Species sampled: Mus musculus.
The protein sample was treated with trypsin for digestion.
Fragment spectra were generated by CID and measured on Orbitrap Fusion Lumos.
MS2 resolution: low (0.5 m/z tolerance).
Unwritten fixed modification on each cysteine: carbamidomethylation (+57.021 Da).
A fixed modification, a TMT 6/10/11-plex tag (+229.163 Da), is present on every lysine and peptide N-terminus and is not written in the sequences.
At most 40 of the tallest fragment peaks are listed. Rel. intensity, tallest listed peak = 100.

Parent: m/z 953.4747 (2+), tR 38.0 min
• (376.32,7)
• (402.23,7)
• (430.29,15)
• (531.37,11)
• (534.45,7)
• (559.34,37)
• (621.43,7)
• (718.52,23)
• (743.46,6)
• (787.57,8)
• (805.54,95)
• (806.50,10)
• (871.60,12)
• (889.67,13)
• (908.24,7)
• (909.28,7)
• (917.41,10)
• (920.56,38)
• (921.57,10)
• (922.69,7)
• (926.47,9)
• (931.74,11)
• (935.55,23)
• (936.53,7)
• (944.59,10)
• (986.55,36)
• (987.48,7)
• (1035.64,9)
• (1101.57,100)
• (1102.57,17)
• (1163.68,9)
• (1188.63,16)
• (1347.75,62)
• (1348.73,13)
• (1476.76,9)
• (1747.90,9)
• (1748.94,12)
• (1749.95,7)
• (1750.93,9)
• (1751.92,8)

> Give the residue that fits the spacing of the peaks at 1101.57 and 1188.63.
The residue mass of serine (S) is 87.03, which matches the gap of 87.06.

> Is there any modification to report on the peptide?
None.

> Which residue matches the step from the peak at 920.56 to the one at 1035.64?
Delta = 115.08; match: aspartate (D) (residue mass 115.03).

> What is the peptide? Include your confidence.
  AEEPSGADDSPSGTK	0.99

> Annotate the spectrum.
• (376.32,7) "y_1"
• (402.23,7) "a_2"
• (430.29,15) "b_2"
• (531.37,11) "a_3"
• (534.45,7) "y_3"
• (559.34,37) "b_3"
• (621.43,7) "y_4"
• (718.52,23) "y_5"
• (743.46,6) "b_5"
• (787.57,8) "y_6-H2O"
• (805.54,95) "y_6"
• (806.50,10) "y_6 13C"
• (871.60,12) "b_7"
• (889.67,13) "?"
• (908.24,7) "?"
• (909.28,7) "?"
• (917.41,10) "?"
• (920.56,38) "y_7"
• (921.57,10) "y_7 13C"
• (922.69,7) "?"
• (926.47,9) "?"
• (931.74,11) "?"
• (935.55,23) "?"
• (936.53,7) "?"
• (944.59,10) "p-H2O²⁺"
• (986.55,36) "b_8"
• (987.48,7) "b_8 13C"
• (1035.64,9) "y_8"
• (1101.57,100) "b_9"
• (1102.57,17) "b_9 13C"
• (1163.68,9) "y_10"
• (1188.63,16) "b_10"
• (1347.75,62) "y_12"
• (1348.73,13) "y_12 13C"
• (1476.76,9) "y_13"
• (1747.90,9) "?"
• (1748.94,12) "?"
• (1749.95,7) "?"
• (1750.93,9) "?"
• (1751.92,8) "?"

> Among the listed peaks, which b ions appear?
b2, b3, b5, b7, b8, b9 and b10.

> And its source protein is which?
Zinc finger CCCH domain-containing protein 11A (Zc3h11a, Q6NZF1), residues 358 to 372.

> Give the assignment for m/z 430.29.
You are looking at b_2 at m/z 430.29, which corresponds to the first 2 residues (AE), charge 1+.

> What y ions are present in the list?
y1, y3, y4, y5, y6, y7, y8, y10, y12 and y13.